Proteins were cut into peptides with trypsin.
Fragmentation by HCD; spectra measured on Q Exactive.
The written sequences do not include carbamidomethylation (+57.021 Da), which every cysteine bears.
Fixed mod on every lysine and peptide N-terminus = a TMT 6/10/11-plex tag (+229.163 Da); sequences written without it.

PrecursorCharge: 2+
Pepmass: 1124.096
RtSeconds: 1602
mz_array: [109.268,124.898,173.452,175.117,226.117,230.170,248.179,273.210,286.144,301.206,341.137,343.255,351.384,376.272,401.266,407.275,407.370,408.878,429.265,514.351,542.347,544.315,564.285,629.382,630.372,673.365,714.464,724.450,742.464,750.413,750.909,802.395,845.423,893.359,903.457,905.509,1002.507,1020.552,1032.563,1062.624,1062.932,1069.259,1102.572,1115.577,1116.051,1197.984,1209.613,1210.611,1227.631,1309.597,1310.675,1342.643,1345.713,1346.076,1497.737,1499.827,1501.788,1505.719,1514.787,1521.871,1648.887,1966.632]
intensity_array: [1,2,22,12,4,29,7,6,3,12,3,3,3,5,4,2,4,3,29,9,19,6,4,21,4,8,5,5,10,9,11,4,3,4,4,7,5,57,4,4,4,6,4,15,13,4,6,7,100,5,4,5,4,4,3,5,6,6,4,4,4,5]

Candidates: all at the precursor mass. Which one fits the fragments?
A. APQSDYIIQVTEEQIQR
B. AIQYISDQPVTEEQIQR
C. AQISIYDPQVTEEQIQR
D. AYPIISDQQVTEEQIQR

(C)
Compare the matched b and y ions: 7 for A, 11 for B, 15 for C and 7 for D.

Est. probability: 0.99
Peak labels: 1227.631 y10 | 1020.552 b7 | 230.170 tag ion | 429.265 b2 | 629.382 b4 | 542.347 b3 | 1115.577 precursor-NH3^2+ | 175.117 y1 | 301.206 b1 | 742.464 b5 | 514.351 a3 | 673.365 y5 | 1210.611 y10-NH3 | 1505.719 y12 | 1209.613 y10-H2O | 544.315 y4 | 273.210 a1 | 724.450 b5-H2O | 1342.643 y11 | 1002.507 y8 | 714.464 a5 | 401.266 a2 | 226.117 internal PQ | 903.457 y7 | 802.395 y6